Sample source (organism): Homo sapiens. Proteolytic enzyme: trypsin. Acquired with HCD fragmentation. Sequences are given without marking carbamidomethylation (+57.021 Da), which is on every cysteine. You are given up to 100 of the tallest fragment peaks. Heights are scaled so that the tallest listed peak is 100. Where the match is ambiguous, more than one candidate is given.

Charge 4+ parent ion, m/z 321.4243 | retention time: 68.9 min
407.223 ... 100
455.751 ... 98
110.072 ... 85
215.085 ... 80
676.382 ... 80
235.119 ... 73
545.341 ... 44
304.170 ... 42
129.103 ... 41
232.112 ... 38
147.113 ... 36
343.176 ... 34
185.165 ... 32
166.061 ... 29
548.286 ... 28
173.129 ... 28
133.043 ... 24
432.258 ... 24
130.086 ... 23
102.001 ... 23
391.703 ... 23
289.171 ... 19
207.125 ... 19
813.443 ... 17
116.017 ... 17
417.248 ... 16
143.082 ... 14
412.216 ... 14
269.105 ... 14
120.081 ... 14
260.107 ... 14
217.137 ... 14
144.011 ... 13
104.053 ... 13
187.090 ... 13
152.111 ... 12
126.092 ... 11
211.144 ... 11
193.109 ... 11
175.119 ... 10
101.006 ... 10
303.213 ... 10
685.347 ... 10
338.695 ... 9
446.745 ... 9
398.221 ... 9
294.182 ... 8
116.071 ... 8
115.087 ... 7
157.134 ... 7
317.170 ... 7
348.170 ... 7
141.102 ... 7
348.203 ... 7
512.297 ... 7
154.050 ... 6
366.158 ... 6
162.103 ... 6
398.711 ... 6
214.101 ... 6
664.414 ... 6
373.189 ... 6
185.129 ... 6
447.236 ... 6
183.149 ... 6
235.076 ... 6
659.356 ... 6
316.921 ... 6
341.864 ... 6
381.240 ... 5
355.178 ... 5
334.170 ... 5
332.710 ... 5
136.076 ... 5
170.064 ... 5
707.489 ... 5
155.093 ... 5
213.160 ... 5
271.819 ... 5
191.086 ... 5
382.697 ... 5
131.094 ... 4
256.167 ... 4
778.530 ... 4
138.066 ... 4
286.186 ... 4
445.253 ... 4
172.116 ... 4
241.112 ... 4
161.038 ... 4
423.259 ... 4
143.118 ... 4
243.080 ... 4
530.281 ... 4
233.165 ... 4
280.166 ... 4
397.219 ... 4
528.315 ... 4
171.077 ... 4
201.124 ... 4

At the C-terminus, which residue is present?
Lysine, symbol K.

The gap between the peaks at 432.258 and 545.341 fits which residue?
The residue matching the gap of 113.083 is leucine or isoleucine (L/I), residue mass 113.084.

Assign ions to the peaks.
147.113 [y1 +K]; 303.213 [y2 +R]; 152.111 [y2++]; 432.258 [y3 +E]; 545.341 [y4 +I]; 676.382 [y5 +M]; 338.695 [y5++]; 813.443 [y6 +H]; 407.223 [y6++]; 271.819 [y6+++]; 455.751 [y7++ +P]; 304.170 [y7+++]; 512.297 [y8++ +L]; 341.864 [y8+++]; 260.107 [b2 +CV]; 373.189 [b3 +L]; 129.103 [y1-H2O]; 130.086 [y1-NH3]; 286.186 [y2-NH3]; 528.315 [y4-NH3]; 659.356 [y5-NH3]; 398.221 [y6-H2O++]; 398.711 [y6-NH3++]; 446.745 [y7-H2O++]; 447.236 [y7-NH3++]; 355.178 [b3-H2O]; 133.043 [a1]; 232.112 [a2]; 316.921 [precursor-H2O++++]; 317.170 [precursor-NH3++++]; 183.149 [internal-LP-CO]; 185.165 [internal-VL-CO]; 207.125 [internal-PH-CO]; 211.144 [internal-LP]; 213.160 [internal-VL]; 235.119 [internal-PH]; 241.112 [internal-HM-CO]; 269.105 [internal-HM]; 348.203 [internal-LPH]; 366.158 [internal-PHM]; 104.053 [imm. M]; 110.072 [imm. H]

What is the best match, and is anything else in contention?
CVLPHMIERK 0.99

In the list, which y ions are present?
y1, y2, y3, y4, y5, y6, y7 and y8.

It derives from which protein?
Dehydrogenase/reductase SDR family member 7 (DHRS7, Q9Y394), residues 172 to 181.

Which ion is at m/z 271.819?
m/z 271.819 is assigned as y6+++, that is, the last 6 residues (HMIERK), charge 3+.